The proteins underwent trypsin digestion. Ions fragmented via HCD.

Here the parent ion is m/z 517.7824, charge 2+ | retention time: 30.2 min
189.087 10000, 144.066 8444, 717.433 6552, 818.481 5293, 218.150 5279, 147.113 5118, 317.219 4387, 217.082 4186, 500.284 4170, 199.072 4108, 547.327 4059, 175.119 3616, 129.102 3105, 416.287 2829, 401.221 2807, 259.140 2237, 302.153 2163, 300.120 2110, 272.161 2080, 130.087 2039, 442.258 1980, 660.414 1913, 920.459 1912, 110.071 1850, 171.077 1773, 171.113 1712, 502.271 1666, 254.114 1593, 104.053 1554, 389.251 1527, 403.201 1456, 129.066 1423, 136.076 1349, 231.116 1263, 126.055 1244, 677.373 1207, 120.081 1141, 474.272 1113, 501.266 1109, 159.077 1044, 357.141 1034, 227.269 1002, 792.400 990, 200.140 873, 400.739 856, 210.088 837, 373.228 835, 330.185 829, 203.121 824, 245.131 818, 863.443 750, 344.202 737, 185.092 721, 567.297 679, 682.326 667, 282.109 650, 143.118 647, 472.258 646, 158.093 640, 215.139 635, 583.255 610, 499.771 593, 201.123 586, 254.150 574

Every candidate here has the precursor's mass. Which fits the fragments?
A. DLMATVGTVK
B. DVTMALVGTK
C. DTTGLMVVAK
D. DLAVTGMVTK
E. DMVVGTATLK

Option C: DTTGLMVVAK.

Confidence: confident, 99%
Marked peaks:
104.053  imm M
129.102  y1-H2O
130.087  y1-NH3
147.113  y1
159.077  internal TG
189.087  a2
199.072  b2-H2O
200.140  y2-H2O
201.123  y2-NH3
203.121  internal MV-CO
217.082  b2
218.150  y2
231.116  internal MV
245.131  internal LM
254.150  internal TGL-H2O
272.161  internal TGL
300.120  b3-H2O
302.153  internal GLM
317.219  y3
330.185  internal MVV
344.202  internal LMV
357.141  b4-H2O
400.739  y8-H2O 2+
401.221  internal GLMV
403.201  internal TGLM
416.287  y4
547.327  y5
660.414  y6
717.433  y7
818.481  y8
Apparently also in the isolation window: LGADGNALFR [z=2] - b2 171.113, y1 175.119, y6 677.373, y7 792.400, y8 863.443, y9 920.459